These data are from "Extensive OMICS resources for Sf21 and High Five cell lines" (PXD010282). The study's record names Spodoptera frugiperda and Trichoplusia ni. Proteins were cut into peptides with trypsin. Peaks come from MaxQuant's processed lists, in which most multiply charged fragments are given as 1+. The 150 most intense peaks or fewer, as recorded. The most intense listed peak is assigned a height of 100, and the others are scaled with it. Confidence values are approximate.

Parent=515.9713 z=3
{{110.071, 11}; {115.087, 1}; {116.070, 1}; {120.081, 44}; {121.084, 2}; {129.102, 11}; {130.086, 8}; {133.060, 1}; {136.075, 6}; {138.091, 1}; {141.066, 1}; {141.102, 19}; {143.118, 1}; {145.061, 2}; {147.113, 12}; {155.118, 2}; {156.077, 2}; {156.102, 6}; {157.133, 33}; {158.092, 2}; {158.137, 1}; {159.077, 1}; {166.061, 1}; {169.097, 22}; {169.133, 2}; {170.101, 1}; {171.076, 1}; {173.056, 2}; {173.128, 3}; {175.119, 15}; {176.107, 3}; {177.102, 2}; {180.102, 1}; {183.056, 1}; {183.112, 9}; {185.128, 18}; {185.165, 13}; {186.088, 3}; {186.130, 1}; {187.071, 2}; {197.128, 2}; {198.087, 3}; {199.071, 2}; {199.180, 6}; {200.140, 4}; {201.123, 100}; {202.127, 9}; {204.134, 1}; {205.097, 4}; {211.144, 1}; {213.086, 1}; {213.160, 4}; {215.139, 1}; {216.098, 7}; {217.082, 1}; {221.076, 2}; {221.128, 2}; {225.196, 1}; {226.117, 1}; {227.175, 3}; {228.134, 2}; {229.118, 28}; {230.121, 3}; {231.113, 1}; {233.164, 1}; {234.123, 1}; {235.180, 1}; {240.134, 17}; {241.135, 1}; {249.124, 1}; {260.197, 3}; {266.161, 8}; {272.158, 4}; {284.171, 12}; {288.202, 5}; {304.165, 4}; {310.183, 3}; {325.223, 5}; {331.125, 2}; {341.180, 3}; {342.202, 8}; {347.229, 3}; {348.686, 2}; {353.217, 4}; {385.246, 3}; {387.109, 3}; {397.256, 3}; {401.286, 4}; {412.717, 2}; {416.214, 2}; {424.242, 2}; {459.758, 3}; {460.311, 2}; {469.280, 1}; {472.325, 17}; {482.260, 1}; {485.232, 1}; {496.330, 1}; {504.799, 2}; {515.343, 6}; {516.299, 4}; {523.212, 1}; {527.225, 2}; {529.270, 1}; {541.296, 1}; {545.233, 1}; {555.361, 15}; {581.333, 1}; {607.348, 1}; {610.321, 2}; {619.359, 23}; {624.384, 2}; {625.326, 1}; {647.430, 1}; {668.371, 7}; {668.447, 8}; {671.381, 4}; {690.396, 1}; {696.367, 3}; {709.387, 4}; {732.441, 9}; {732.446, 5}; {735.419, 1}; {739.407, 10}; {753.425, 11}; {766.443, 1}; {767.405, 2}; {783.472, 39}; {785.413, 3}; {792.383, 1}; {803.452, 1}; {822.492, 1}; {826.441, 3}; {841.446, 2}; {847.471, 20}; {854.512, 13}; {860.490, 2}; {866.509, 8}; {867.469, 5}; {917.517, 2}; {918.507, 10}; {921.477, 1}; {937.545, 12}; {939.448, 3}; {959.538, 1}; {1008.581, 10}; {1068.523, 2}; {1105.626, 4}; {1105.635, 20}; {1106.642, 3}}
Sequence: DILVPAAIEQVIHK - 0.99
Modified residues: none; Calculated mass: 1544.8926 Da; Precursor error: -0.4 ppm; Intensity explained: 35%; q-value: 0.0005; Peptide ends: one end was not made by the enzyme; Stretches of unproven order: D1-I2, Q10-V11
Peaks accounted for: 110.071 [immonium H], 129.102 [y1-H2O], 130.086 [y1-NH3], 147.113 [y1], 201.123 [a2], 202.127 [a2+i], 229.118 [b2], 230.121 [b2+i], 240.134 [internal-PAA], 241.135 [internal-PAA+i], 266.161 [y2-H2O], 284.171 [y2], 342.202 [b3], 353.217 [internal-PAAI], 397.256 [y3], 469.280 [y8^2], 482.260 [internal-PAAIE], 504.799 [y9^2], 610.321 [internal-PAAIEQ], 624.384 [y5], 735.419 [y6-H2O], 753.425 [y6], 866.509 [y7], 937.545 [y8], 1008.581 [y9], 1105.635 [y10], 1106.642 [y10+i]